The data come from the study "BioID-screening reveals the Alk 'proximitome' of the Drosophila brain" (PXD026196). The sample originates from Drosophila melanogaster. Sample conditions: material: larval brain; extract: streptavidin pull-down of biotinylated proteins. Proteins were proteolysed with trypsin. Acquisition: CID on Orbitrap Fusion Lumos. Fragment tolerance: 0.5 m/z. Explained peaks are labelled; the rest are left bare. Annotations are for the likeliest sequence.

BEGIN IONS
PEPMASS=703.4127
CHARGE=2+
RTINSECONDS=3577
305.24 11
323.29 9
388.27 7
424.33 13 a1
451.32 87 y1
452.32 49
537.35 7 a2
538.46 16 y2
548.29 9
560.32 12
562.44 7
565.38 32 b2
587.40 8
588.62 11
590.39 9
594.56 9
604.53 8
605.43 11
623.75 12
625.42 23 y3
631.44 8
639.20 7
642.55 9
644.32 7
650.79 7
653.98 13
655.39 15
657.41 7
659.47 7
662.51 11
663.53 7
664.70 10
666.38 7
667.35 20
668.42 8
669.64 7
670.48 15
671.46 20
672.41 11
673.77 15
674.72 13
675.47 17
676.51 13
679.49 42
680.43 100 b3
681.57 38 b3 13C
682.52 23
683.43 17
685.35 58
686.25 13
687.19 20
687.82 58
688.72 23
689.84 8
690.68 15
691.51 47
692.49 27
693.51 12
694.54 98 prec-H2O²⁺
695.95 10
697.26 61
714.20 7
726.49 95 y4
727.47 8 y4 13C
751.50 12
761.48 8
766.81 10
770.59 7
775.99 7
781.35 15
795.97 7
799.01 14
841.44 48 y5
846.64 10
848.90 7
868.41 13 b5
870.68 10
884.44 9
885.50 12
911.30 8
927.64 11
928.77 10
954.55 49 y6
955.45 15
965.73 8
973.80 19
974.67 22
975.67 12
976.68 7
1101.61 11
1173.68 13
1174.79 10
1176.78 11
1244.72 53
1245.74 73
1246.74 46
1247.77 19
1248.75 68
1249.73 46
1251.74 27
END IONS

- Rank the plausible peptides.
  [+304.2071]-FIDTSSK[+304.2071]
Est. probability: 0.98